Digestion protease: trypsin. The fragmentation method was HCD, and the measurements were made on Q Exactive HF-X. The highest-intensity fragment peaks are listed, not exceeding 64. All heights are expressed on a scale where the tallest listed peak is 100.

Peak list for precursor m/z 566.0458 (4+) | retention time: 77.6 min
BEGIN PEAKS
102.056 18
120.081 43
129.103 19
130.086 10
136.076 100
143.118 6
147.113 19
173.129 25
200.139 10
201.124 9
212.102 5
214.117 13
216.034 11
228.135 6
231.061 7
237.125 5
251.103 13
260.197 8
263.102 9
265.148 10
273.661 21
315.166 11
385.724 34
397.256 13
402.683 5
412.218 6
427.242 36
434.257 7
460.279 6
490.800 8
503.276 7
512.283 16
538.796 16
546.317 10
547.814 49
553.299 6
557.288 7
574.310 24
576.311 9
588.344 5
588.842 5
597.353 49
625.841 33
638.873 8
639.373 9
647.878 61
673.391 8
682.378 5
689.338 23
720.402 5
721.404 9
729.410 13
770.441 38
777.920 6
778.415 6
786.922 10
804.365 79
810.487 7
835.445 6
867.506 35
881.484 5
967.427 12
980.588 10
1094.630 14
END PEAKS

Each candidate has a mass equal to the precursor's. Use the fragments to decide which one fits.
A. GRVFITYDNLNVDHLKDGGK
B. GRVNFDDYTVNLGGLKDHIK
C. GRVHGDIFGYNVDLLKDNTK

Candidate B: GRVNFDDYTVNLGGLKDHIK.

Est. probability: 99%
Fragment matches: 120.081: imm. F | 129.103: y1-H2O | 130.086: y1-NH3 | 136.076: imm. Y | 147.113: y1 | 173.129: internal TV-CO | 200.139: internal NL-CO | 201.124: internal TV | 214.117: internal VN | 228.135: internal NL | 231.061: internal DD | 260.197: y2 | 263.102: internal FD | 315.166: internal TVN | 397.256: y3 | 402.683: b7(2+) | 427.242: b4 | 434.257: y8(2+) | 490.800: y9(2+) | 512.283: y4 | 546.317: a5 | 547.814: y10(2+) | 557.288: b5-NH3 | 574.310: b5 | 588.344: y11-H2O(2+) | 588.842: y11-NH3(2+) | 597.353: y11(2+) | 638.873: y12-H2O(2+) | 639.373: y12-H2O(2+)+i | 647.878: y12(2+) | 689.338: b6 | 720.402: y13-H2O(2+) | 729.410: y13(2+) | 777.920: y14-H2O(2+) | 778.415: y14-NH3(2+) | 786.922: y14(2+) | 804.365: b7 | 810.487: y7 | 867.506: y8 | 967.427: b8 | 980.588: y9 | 1094.630: y10